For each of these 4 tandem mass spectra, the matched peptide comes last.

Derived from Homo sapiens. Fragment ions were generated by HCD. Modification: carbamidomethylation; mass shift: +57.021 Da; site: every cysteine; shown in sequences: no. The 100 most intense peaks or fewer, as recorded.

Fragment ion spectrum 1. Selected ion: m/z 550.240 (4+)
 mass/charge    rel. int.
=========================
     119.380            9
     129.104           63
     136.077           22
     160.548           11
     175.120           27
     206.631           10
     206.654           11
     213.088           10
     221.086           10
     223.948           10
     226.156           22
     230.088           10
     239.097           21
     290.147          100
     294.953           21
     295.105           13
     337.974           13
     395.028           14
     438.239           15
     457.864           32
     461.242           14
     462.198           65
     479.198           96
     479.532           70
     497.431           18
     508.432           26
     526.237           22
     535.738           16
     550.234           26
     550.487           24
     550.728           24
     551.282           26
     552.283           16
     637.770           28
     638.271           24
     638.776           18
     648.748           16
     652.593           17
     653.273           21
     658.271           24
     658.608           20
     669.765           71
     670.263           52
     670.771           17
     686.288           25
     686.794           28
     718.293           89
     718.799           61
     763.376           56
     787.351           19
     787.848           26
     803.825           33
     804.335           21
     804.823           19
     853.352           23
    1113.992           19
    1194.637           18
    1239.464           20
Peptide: PKPDGPGGGPGGSHM[Oxidation]GGNYGDDR [very likely]
Labelled peaks:
- y2, 290.15
- y14^3+, 479.20
- y14^2+, 718.29
- y13^2+, 669.77
- y14^3+ isotope, 479.53
- y4, 462.20
- y14^2+ isotope, 718.80
- b9, 763.38
- y13^2+ isotope, 670.26
- y17^2+, 803.83
- y13-64^2+, 637.77
- y14-64^2+ isotope, 686.79
- y1, 175.12
- b18^2+ isotope, 787.85
- y14-64^2+, 686.29
- y21^3+, 658.27
- y13-64^2+ isotope, 638.27
- y8, 853.35
- b2, 226.16
- immonium Y, 136.08
- y21^3+ isotope, 658.61
- b18^2+, 787.35
- y13-64^2+ 2nd isotope, 638.78
- y13^2+ 2nd isotope, 670.77
- b4, 438.24
- int(PD), 213.09

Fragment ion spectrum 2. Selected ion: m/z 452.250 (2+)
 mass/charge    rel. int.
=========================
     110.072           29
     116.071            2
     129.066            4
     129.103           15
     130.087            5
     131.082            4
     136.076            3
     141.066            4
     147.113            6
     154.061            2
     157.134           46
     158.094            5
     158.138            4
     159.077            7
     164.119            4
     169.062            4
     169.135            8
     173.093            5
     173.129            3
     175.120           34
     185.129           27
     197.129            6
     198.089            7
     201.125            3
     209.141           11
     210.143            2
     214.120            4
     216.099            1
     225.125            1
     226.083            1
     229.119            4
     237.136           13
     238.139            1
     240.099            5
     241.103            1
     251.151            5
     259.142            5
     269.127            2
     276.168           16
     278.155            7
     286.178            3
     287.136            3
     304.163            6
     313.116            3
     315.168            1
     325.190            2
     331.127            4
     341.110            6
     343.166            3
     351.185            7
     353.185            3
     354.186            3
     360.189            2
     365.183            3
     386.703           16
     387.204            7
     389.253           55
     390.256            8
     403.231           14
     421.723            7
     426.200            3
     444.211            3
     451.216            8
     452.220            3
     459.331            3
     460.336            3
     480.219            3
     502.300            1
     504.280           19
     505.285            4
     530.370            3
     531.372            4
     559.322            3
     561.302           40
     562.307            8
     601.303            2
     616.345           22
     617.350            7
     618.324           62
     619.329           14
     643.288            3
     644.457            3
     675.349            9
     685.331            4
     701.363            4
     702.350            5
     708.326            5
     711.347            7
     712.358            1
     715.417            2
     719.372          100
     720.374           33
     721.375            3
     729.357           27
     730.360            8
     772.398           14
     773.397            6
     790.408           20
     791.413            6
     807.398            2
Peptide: LATGGDITR [near certain]
Labelled peaks:
- y7, 719.37
- y6, 618.32
- y3, 389.25
- a2, 157.13
- y5, 561.30
- y1, 175.12
- y7 isotope, 720.37
- b2, 185.13
- y8, 790.41
- y4, 504.28
- y8-18^2+, 386.70
- y2, 276.17
- y6 isotope, 619.33
- y8-18, 772.40
- y3 isotope, 390.26
- y5 isotope, 562.31
- int(TG), 159.08
- int(TGG-18), 198.09
- y7-18^2+, 351.19
- y8-18^2+ isotope, 387.20
- y8 isotope, 791.41
- y8-18 isotope, 773.40
- y2-17, 259.14
- int(AT), 173.09
- y7-17, 702.35
- y1-17, 158.09
- int(TG-18), 141.07
- y4 isotope, 505.29
- y7-18, 701.36
- a2 isotope, 158.14
- int(TGGD), 331.13
- int(TG-28), 131.08
- int(DI), 229.12
- b3, 286.18
- y7 2nd isotope, 721.38
- int(DI-28), 201.13
- int(ATGG), 287.14
- y7^2+, 360.19
- b4-18, 325.19
- y6-17, 601.30
- int(TGG), 216.10

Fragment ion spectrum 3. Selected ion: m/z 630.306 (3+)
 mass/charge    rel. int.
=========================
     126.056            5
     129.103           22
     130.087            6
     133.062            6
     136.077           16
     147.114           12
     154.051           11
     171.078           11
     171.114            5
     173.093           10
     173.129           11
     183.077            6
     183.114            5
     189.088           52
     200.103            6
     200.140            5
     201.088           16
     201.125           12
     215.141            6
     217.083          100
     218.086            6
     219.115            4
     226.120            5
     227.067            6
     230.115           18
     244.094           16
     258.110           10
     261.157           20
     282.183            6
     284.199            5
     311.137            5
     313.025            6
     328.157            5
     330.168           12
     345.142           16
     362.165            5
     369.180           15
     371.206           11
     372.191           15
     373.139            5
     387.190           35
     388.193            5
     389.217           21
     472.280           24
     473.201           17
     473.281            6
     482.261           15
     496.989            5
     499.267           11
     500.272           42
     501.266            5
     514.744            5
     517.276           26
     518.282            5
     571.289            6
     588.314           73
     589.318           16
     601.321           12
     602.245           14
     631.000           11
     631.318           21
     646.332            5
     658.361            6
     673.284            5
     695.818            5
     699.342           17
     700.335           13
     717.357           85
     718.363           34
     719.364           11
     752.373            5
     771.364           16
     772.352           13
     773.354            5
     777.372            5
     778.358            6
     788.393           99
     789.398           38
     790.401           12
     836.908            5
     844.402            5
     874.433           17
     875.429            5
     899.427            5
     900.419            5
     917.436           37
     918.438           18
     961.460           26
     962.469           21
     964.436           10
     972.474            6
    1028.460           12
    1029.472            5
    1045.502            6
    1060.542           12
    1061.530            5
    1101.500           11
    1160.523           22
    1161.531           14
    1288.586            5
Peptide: SELGLTQDQEAEAQQNK [near certain]
Labelled peaks:
- b2, 217.08
- y7, 788.39
- y6, 717.36
- y5, 588.31
- a2, 189.09
- b5, 500.27
- y7 isotope, 789.40
- y8, 917.44
- b4, 387.19
- y6 isotope, 718.36
- y4, 517.28
- a5, 472.28
- y1-18, 129.10
- y10, 1160.52
- y3, 389.22
- y2, 261.16
- y8 isotope, 918.44
- int(TQ), 230.12
- int(TQDQ), 473.20
- y6-18, 699.34
- int(QD), 244.09
- y5 isotope, 589.32
- y7-17, 771.36
- int(TQD), 345.14
- int(EA), 201.09
- b4-18, 369.18
- y3-17, 372.19
- b5-18, 482.26
- y10 isotope, 1161.53
- y6-17, 700.34
- y1, 147.11
- b3, 330.17
- b6, 601.32
- y7 2nd isotope, 790.40
- y9-17, 1028.46
- y4-18, 499.27
- y6 2nd isotope, 719.36
- y3-18, 371.21
- int(QE), 258.11
- int(EA-28), 173.09
- y9, 1045.50
- a5 isotope, 473.28
- int(AQ), 200.10
- b9, 972.47
- int(EA-18), 183.08
- y5-17, 571.29
- int(LT), 215.14
- y1-17, 130.09
- b2 isotope, 218.09
- int(LG), 171.11
- b4 isotope, 388.19
- y15^2+, 836.91
- y8-18, 899.43
- y11, 1288.59
- int(DQE), 373.14
- y9-17 isotope, 1029.47
- b8, 844.40
- y4 isotope, 518.28
- int(LGL), 284.20

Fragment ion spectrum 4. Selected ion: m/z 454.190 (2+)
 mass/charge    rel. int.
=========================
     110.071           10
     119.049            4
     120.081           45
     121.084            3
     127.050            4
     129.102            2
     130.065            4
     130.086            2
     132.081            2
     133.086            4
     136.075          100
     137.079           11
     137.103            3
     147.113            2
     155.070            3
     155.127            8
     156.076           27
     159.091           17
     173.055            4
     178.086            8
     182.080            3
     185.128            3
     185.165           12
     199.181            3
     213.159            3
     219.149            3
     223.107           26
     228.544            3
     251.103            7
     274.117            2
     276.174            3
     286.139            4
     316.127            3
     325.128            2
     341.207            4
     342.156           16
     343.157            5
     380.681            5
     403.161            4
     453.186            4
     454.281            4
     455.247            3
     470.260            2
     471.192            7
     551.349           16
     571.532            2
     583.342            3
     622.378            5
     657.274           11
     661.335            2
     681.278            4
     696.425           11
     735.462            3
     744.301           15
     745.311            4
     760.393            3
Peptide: YSWEWH [near certain]
Labelled peaks:
- immonium Y, 136.08
- y1, 156.08
- a2, 223.11
- immonium W, 159.09
- y2, 342.16
- y5, 744.30
- immonium Y isotope, 137.08
- y4, 657.27
- immonium H, 110.07
- b2, 251.10
- y3, 471.19
- y2 isotope, 343.16
- y3-18, 453.19
- y5 isotope, 745.31
- int(SWE), 403.16
- int(WE), 316.13
- int(SW), 274.12